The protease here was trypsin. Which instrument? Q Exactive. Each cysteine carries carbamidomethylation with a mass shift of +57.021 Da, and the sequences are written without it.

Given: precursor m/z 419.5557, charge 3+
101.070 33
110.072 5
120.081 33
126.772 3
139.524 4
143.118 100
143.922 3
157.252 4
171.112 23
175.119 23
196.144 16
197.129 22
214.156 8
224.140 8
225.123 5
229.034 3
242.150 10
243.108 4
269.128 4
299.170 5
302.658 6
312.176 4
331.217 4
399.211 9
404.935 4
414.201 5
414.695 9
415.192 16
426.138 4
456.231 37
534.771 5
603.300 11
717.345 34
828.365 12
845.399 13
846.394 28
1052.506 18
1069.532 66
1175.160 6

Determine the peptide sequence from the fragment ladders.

The neutral mass is 1255.645 Da for the 3+ precursor at m/z 419.5557.

With water plus a proton (19.018) as the starting point, the y ladder from the C-terminus reads:
y1 175.119: +156.101 = R
y2 312.176: +137.057 = H
y3 399.211: +87.035 = S
y4 456.231: +57.020 = G
y5 603.300: +147.069 = F
y6 717.345: +114.045 = N
y7 845.399: +128.054 = Q
The whole peptide (MH+) lies 411.25 above the last y ion, matching a stretch of undetermined residues

Beginning at a proton (1.007), read the b ions from the N-terminus:
b2 171.112: +170.105 = possibly A + V, or G + L/I
b3 299.170: +128.058 = Q

Joining the ladders at b 299.170 and y 845.399: 113.09 = L/I

Combined: {170.105}QLQNFGSHR. These steps give only the mass of each gap. Any L could be I.

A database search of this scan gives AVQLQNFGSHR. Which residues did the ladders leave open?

AV accounts for the 170.105 gap (calc. 170.106).
Calculated mass 1255.642 Da; observed 1255.645 Da.

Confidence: 99%
Matched peaks:
mz,ion
175.12,y1
312.18,y2
399.21,y3
456.23,y4
603.30,y5
717.35,y6
845.40,y7
171.11,b2
299.17,b3
828.37,y7-NH3
414.20,y7-H2O++
414.70,y7-NH3++
534.77,y9-H2O++
143.12,a2
214.16,internal QL-CO
242.15,internal QL
243.11,internal QN
101.07,imm. Q
110.07,imm. H
120.08,imm. F